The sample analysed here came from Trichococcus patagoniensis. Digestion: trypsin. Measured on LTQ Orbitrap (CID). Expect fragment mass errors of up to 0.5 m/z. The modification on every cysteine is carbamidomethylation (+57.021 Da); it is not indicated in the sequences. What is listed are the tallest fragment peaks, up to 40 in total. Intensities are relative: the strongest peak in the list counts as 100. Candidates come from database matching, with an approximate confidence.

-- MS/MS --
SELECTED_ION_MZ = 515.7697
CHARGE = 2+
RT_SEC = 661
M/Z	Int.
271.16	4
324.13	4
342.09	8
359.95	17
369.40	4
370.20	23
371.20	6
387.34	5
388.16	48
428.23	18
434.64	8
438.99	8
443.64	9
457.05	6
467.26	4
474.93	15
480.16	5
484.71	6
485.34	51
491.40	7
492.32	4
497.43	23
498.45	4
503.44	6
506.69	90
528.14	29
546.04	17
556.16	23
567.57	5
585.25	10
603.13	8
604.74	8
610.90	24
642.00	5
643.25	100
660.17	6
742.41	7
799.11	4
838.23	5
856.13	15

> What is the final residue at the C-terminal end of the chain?
Arginine (R).

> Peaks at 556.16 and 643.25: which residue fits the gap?
Delta = 87.09; match: serine (S) (residue mass 87.03).

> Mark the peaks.
- 428.23: y4
- 485.34: y5
- 556.16: y6
- 643.25: y7
- 742.41: y8
- 443.64: y10^2+
- 388.16: b5
- 474.93: b6
- 546.04: b7
- 603.13: b8
- 660.17: b9
- 856.13: b11
- 467.26: y5-H2O
- 271.16: b4-H2O
- 370.20: b5-H2O
- 457.05: b6-H2O
- 528.14: b7-H2O
- 585.25: b8-H2O
- 838.23: b11-H2O
- 359.95: a5
- 506.69: p-H2O^2+

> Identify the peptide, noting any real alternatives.
1. SGSGVSAGGPVR (confident)

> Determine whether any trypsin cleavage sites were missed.
Zero missed sites.

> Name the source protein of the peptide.
Small ribosomal subunit protein uS5 (rpsE, A0A2T5IP79), residues 101 to 112.

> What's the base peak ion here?
m/z 643.25 represents y7, namely the last 7 residues (SAGGPVR), charge 1+.